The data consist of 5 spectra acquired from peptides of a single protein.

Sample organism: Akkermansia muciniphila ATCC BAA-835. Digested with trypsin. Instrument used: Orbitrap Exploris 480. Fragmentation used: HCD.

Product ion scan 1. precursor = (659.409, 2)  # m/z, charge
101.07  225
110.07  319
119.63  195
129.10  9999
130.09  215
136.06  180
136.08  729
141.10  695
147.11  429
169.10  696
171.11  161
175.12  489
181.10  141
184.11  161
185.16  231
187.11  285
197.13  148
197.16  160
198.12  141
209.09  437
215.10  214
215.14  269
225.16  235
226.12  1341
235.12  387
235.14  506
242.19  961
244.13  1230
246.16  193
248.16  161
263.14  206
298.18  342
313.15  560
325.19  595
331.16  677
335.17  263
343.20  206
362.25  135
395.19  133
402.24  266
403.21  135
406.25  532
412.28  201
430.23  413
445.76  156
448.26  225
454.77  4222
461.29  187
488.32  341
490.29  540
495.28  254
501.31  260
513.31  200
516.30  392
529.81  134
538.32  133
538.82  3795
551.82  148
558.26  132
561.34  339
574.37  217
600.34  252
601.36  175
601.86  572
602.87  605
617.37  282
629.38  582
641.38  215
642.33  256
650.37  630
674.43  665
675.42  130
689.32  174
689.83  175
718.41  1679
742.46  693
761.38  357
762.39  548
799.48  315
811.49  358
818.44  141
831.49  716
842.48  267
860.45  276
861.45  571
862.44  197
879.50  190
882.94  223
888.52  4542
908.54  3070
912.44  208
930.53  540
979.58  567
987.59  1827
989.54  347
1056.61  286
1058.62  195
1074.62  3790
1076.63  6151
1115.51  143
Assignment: LKPAPHLLLGMK 99%
Assigned peaks:
| m/z | ion |
|---|---|
| 129.10 | y1-H2O+ |
| 1076.63 | y10+ |
| 454.77 | y8++ |
| 538.82 | y10++ |
| 908.54 | y8+ |
| 242.19 | b2+ |
| 674.43 | y6+ |
| 602.87 | y11++ |
| 629.38 | PAPHLL internal |
| 979.58 | y9+ |
| 490.29 | y9++ |
| 406.25 | y7++ |
| 147.11 | y1+ |
| 516.30 | PAPHL internal |
| 811.49 | y7+ |
| 561.34 | y5+ |
| 110.07 | H immonium |
| 335.17 | y3+ |
| 225.16 | b2-NH3+ |
| 448.26 | y4+ |
| 574.37 | PHLLL internal |
| 130.09 | y1-NH3+ |
| 461.29 | PHLL internal |
| 403.21 | PAPH internal |
Another precursor seems to contribute: DKSVGITETVLR [z=2] - y1+ 175.12, b2+ 244.13, b3+ 331.16, b4+ 430.23, y4+ 488.32, b6+ 600.34, y5+ 617.37, y6+ 718.41, y7+ 831.49, y8+ 888.52, y9+ 987.59, y10+ 1074.62

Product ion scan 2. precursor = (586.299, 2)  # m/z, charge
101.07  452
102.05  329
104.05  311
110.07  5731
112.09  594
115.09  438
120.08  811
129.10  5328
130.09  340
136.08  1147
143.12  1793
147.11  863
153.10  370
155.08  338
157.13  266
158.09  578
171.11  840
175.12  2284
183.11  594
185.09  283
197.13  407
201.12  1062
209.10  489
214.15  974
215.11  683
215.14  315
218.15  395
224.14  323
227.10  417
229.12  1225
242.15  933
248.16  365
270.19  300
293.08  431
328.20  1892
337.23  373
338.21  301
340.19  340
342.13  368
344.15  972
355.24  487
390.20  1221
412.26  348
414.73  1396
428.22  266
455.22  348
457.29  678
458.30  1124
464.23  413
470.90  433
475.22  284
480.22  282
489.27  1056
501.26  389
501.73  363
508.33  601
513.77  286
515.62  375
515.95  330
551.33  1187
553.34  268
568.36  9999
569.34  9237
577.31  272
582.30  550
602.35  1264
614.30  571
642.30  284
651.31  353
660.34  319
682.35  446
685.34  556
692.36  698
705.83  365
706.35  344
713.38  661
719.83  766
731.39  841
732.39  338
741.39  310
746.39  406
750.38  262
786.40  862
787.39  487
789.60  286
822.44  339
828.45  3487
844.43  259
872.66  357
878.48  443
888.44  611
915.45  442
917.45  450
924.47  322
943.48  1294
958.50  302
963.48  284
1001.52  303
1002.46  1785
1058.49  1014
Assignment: LDDPELVNEK 99%
Assigned peaks:
| m/z | ion |
|---|---|
| 129.10 | y1-H2O+ |
| 828.45 | y7+ |
| 414.73 | y7++ |
| 943.48 | y8+ |
| 602.35 | y5+ |
| 229.12 | b2+ |
| 390.20 | y3+ |
| 201.12 | a2+ |
| 489.27 | y4+ |
| 1058.49 | y9+ |
| 344.15 | b3+ |
| 147.11 | y1+ |
| 731.39 | y6+ |
| 713.38 | y6-H2O+ |
| 130.09 | y1-NH3+ |
| 102.05 | E immonium |

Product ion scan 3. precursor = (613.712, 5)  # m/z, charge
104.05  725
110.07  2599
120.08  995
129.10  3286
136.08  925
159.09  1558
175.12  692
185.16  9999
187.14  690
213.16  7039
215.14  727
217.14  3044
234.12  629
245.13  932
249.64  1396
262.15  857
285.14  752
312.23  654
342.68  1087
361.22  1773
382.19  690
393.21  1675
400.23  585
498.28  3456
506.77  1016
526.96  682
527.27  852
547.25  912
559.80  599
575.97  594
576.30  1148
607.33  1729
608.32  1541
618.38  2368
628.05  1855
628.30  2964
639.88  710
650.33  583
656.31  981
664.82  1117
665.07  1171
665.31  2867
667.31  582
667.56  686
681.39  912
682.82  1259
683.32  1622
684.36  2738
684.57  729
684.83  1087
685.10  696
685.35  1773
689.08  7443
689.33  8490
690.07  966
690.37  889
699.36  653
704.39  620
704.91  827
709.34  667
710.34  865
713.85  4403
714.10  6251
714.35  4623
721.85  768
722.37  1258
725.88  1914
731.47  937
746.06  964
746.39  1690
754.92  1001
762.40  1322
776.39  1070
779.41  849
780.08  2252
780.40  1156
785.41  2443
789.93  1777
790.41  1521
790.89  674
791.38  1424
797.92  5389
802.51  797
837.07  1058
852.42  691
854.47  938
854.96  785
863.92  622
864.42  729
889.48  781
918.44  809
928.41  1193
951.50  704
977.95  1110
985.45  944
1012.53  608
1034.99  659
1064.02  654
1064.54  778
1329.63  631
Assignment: VIVPFHNMGGGTKFHISDDGGLTWHVSR 99%
Assigned peaks:
| m/z | ion |
|---|---|
| 185.16 | a2+ |
| 213.16 | b2+ |
| 498.28 | y4+ |
| 665.31 | y12++ |
| 684.36 | y5+ |
| 110.07 | H immonium |
| 785.41 | y6+ |
| 361.22 | y3+ |
| 393.21 | y6++ |
| 159.09 | W immonium |
| 608.32 | b17+++ |
| 791.38 | y22+++ |
| 249.64 | y4++ |
| 342.68 | y5++ |
| 837.07 | y23+++ |
| 506.77 | y9++ |
| 120.08 | F immonium |
| 656.31 | y12-H2O++ |
| 262.15 | y2+ |
| 918.44 | y25+++ |
| 721.85 | y13++ |
| 864.42 | y15++ 13C |
| 104.05 | M immonium |
| 175.12 | y1+ |
| 382.19 | PFH internal |
| 312.23 | b3+ |
| 1064.02 | y20++ |
| 1329.63 | y12+ |
| 863.92 | y15++ |
| 1012.53 | y9+ |

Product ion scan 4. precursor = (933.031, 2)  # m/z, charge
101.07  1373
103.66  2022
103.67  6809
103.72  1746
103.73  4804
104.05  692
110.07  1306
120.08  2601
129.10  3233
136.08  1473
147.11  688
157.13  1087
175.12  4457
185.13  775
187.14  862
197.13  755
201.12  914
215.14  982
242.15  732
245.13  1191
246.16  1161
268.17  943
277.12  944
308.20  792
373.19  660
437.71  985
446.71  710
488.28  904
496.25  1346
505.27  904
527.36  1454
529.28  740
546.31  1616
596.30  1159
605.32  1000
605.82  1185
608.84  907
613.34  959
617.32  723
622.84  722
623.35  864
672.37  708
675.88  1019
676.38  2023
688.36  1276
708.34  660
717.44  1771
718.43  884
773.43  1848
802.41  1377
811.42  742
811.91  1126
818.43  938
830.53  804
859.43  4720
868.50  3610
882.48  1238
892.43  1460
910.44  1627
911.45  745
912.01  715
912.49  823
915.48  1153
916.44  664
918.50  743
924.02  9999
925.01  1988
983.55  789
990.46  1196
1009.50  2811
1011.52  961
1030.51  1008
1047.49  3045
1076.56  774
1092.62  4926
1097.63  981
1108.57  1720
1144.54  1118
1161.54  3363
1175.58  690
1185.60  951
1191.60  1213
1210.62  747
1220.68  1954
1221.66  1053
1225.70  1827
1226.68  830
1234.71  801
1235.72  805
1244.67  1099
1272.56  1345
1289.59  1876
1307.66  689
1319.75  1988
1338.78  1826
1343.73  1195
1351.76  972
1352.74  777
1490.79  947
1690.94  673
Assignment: EFIRVQPIGGFVFLSR 99%
Assigned peaks:
| m/z | ion |
|---|---|
| 924.02 | p-H2O++ |
| 1092.62 | y10+ |
| 175.12 | y1+ |
| 868.50 | y15++ |
| 120.08 | F immonium |
| 1319.75 | y12+ |
| 1220.68 | y11+ |
| 773.43 | b6+ |
| 546.31 | b4+ |
| 101.07 | Q immonium |
| 882.48 | y8+ |
| 1343.73 | b12+ |
| 245.13 | y2-NH3+ |
| 1244.67 | b11+ |
| 1490.79 | b13+ |
| 277.12 | b2+ |
| 268.17 | PIG internal |
| 1226.68 | b11-H2O+ |
| 983.55 | b8+ |
| 529.28 | b4-NH3+ |
| 622.84 | b11++ |
| 672.37 | b12++ |
| 1690.94 | b15+ |
Another precursor seems to contribute: ALPPLMGPDTTVVTLQNGMGNAEEIAR [z=3] - b2+ 185.13, y2+ 246.16, y4+ 488.28, y5+ 617.32, b6+ 623.35, y6+ 688.36, y7+ 802.41, y8+ 859.43, y9+ 990.46, y10+ 1047.49, y11+ 1161.54, y12+ 1289.59

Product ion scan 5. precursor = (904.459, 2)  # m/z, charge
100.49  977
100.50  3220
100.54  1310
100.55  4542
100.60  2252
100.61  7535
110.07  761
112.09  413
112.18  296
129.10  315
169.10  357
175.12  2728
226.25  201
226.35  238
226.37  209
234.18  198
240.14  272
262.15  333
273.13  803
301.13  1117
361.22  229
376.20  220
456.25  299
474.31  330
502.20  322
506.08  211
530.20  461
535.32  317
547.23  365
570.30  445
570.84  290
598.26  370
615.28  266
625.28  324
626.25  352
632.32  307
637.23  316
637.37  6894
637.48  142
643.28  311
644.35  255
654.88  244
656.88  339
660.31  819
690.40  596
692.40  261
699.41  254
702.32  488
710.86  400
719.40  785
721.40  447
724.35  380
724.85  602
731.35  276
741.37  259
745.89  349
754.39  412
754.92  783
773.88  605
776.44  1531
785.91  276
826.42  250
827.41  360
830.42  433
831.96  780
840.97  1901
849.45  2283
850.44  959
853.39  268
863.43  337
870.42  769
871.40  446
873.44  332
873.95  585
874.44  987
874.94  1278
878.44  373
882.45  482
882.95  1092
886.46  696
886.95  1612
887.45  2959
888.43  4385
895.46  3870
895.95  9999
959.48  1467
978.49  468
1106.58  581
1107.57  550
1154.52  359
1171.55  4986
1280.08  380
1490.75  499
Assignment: HYSGTRKEPDYLVSR 99%
Assigned peaks:
| m/z | ion |
|---|---|
| 895.95 | p-NH3++ |
| 637.37 | y5+ |
| 1171.55 | b10+ |
| 895.46 | p-H2O++ |
| 175.12 | y1+ |
| 849.45 | y7+ |
| 959.48 | b8+ |
| 301.13 | b2+ |
| 273.13 | a2+ |
| 110.07 | H immonium |
| 773.88 | b13++ |
| 724.85 | b12++ 13C |
| 1106.58 | y9+ |
| 1490.75 | y13-NH3+ |
| 702.32 | b6+ |
| 978.49 | y8+ |
| 830.42 | b7+ |
| 112.09 | R-NH3 immonium |
| 754.39 | y13++ |
| 724.35 | b12++ |
| 827.41 | y14-NH3++ |
| 1154.52 | b10-NH3+ |
| 745.89 | y13-NH3++ |
| 262.15 | y2+ |
| 474.31 | y4+ |
| 361.22 | y3+ |

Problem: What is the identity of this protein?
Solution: exo-alpha-sialidase (Amuc_1547, B2ULI1).

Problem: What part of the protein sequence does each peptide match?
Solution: HYSGTRKEPDYLVSR (52-66), EFIRVQPIGGFVFLSR (103-118), VIVPFHNMGGGTKFHISDDGGLTWHVSR (166-193), LDDPELVNEK (439-448), LKPAPHLLLGMK (515-526).

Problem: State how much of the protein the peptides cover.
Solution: Sequence coverage: 81/595 residues, 14%.